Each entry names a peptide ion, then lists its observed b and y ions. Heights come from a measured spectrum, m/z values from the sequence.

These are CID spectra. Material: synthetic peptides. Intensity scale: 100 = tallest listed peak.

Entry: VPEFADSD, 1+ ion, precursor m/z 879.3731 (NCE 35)
326.17 ... 8 = b3
336.10 ... 2 = y3
473.24 ... 16 = b4
544.28 ... 30 = b5
554.21 ... 20 = y5
659.30 ... 100 = b6
683.25 ... 6 = y6
746.34 ... 36 = b7
780.30 ... 52 = y7

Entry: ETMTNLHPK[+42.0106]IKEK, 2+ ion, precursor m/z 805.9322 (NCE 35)
276.16 ... 5 = y2
404.25 ... 7 = y3
461.28 ... 2 = y7^2
463.19 ... 2 = b4
517.33 ... 6 = y4
517.82 ... 4 = y8^2
574.84 ... 5 = y9^2
577.23 ... 4 = b5
604.31 ... 2 = b10^2
625.37 ... 9 = y10^2
668.36 ... 18 = b11^2
687.44 ... 4 = y5
690.31 ... 6 = b6
690.89 ... 16 = y11^2
732.88 ... 24 = b12^2
741.41 ... 37 = y12^2
784.49 ... 100 = y6
827.37 ... 30 = b7
921.55 ... 35 = y7
924.42 ... 2 = b8
1034.64 ... 10 = y8
1094.53 ... 7 = b9
1148.68 ... 7 = y9
1207.61 ... 16 = b10
1249.73 ... 4 = y10
1335.71 ... 8 = b11
1380.77 ... 1 = y11
1464.75 ... 6 = b12
1481.81 ... 2 = y12

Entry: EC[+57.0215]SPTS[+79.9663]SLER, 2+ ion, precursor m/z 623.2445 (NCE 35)
175.12 ... 3 = y1
290.08 ... 16 = b2
304.16 ... 29 = y2
336.14 ... 2 = y5^2
377.11 ... 19 = b3
386.67 ... 13 = y6^2
417.25 ... 12 = y3
435.19 ... 60 = y7^2
474.17 ... 2 = b4
478.71 ... 57 = y8^2
504.28 ... 4 = y4
575.21 ... 100 = b5
671.28 ... 29 = y5
742.21 ... 2 = b6
772.32 ... 17 = y6
829.24 ... 3 = b7
869.38 ... 84 = y7
956.41 ... 34 = y8
1071.37 ... 8 = b9
1116.44 ... 1 = y9

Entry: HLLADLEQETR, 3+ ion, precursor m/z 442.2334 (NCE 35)
175.12 ... 10 = y1
267.14 ... 38 = y4^2
276.17 ... 20 = y2
332.19 ... 44 = b6^2
364.23 ... 8 = b3
388.20 ... 18 = y6^2
396.72 ... 74 = b7^2
405.21 ... 44 = y3
435.27 ... 8 = b4
460.75 ... 20 = b8^2
525.27 ... 30 = b9^2
533.27 ... 100 = y4
550.30 ... 56 = b5
575.79 ... 11 = b10^2
662.31 ... 16 = y5
663.38 ... 59 = b6
775.39 ... 3 = y6
792.43 ... 20 = b7

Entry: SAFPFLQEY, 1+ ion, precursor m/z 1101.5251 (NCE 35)
439.18 ... 3 = y3
550.27 ... 2 = b5
552.27 ... 4 = y4
663.35 ... 21 = b6
791.41 ... 20 = b7
796.39 ... 100 = y6
920.45 ... 44 = b8
943.46 ... 41 = y7

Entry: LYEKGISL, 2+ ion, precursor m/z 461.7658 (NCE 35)
132.10 ... 2 = y1
219.13 ... 18 = y2
277.15 ... 28 = b2
389.24 ... 3 = y4
396.22 ... 19 = b7^2
405.22 ... 9 = y7^2
406.20 ... 8 = b3
517.33 ... 9 = y5
534.29 ... 2 = b4
646.38 ... 100 = y6
704.40 ... 23 = b6
791.43 ... 19 = b7
809.44 ... 13 = y7

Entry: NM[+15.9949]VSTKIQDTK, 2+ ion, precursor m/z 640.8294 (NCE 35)
248.16 ... 41 = y2
262.09 ... 4 = b2
361.15 ... 2 = b3
363.19 ... 22 = y3
395.71 ... 2 = b7^2
417.24 ... 6 = y7^2
448.19 ... 4 = b4
459.74 ... 1 = b8^2
460.76 ... 3 = y8^2
491.25 ... 48 = y4
510.29 ... 3 = y9^2
549.23 ... 5 = b5
567.78 ... 22 = b10^2
583.81 ... 100 = y10^2
604.33 ... 44 = y5
677.33 ... 14 = b6
732.43 ... 1 = y6
790.41 ... 28 = b7
833.47 ... 9 = y7
918.47 ... 17 = b8
920.50 ... 4 = y8
1019.57 ... 25 = y9
1033.50 ... 58 = b9
1134.55 ... 16 = b10
1166.61 ... 1 = y10

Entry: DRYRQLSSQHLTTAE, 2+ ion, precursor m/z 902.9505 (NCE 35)
591.30 ... 2 = b4
636.32 ... 6 = b10^2
671.34 ... 4 = y6
685.85 ... 3 = y12^2
692.86 ... 6 = b11^2
719.36 ... 2 = b5
743.38 ... 3 = b12^2
767.39 ... 6 = y13^2
793.91 ... 5 = b13^2
799.39 ... 3 = y7
829.42 ... 19 = b14^2
832.44 ... 2 = b6
845.44 ... 100 = y14^2
886.43 ... 6 = y8
973.46 ... 2 = y9
1134.57 ... 2 = b9
1533.77 ... 2 = y13

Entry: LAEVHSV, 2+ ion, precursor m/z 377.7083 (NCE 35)
118.09 ... 2 = y1
185.13 ... 43 = b2
205.12 ... 3 = y2
285.65 ... 5 = y5^2
314.17 ... 7 = b3
319.17 ... 4 = b6^2
321.17 ... 6 = y6^2
342.18 ... 8 = y3
413.24 ... 1 = b4
441.25 ... 14 = y4
550.30 ... 3 = b5
570.29 ... 100 = y5
637.33 ... 3 = b6
641.33 ... 26 = y6

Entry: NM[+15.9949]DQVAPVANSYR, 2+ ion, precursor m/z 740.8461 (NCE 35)
262.09 ... 5 = b2
338.18 ... 3 = y2
377.11 ... 3 = b3
425.21 ... 4 = y3
505.17 ... 11 = b4
539.26 ... 10 = y4
552.79 ... 3 = y10^2
604.24 ... 29 = b5
610.29 ... 20 = y5
675.28 ... 31 = b6
683.82 ... 4 = y12^2
709.36 ... 13 = y6
772.33 ... 2 = b7
806.42 ... 100 = y7
871.40 ... 8 = b8
877.45 ... 78 = y8
942.43 ... 4 = b9
976.52 ... 21 = y9
1056.48 ... 2 = b10
1104.58 ... 6 = y10
1143.51 ... 3 = b11
1219.61 ... 14 = y11
1306.57 ... 3 = b12

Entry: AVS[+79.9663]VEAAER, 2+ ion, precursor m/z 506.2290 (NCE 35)
171.11 ... 23 = b2
175.12 ... 9 = y1
223.62 ... 3 = y4^2
288.14 ... 1 = y5^2
304.16 ... 22 = y2
338.11 ... 23 = b3
375.20 ... 29 = y3
421.18 ... 12 = y7^2
437.18 ... 3 = b4
446.24 ... 48 = y4
470.71 ... 11 = y8^2
566.22 ... 16 = b5
575.28 ... 100 = y5
637.26 ... 8 = b6
674.35 ... 28 = y6
708.30 ... 2 = b7
837.34 ... 4 = b8
841.35 ... 88 = y7